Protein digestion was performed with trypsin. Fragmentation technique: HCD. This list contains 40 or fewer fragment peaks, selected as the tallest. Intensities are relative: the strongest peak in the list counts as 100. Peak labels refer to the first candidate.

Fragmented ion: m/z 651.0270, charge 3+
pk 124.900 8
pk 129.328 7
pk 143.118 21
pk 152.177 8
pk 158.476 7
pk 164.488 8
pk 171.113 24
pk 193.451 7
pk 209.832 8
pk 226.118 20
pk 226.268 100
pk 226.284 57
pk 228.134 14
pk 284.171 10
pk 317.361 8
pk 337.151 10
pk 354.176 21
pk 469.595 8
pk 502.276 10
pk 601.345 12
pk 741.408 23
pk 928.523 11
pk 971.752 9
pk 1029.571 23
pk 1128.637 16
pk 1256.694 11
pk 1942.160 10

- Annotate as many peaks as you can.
  y2 (284.171) | y4 (502.276) | y5 (601.345) | y8 (928.523) | y9 (1029.571) | y10 (1128.637) | y11 (1256.694) | y13++ (741.408) | b2 (171.113) | b3 (228.134) | a2 (143.118) | int PQQ (354.176)

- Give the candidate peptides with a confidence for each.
  VAGLEPQQVTDLVVAFHK
Confidence: very high, 99%
Alternative assignments: none

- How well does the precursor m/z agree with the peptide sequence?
  By calculation the m/z is 651.0264, which means an error of +0.9 ppm.

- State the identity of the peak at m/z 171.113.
  That peak, m/z 171.113, is b2: the first 2 residues (VA), charge 1+.

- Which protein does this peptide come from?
  Uncharacterized protein (CHLRE_07g338050v5, A8JCE9, Chlamydomonas reinhardtii), residues 135 to 152.

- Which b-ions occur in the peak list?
  b2 and b3.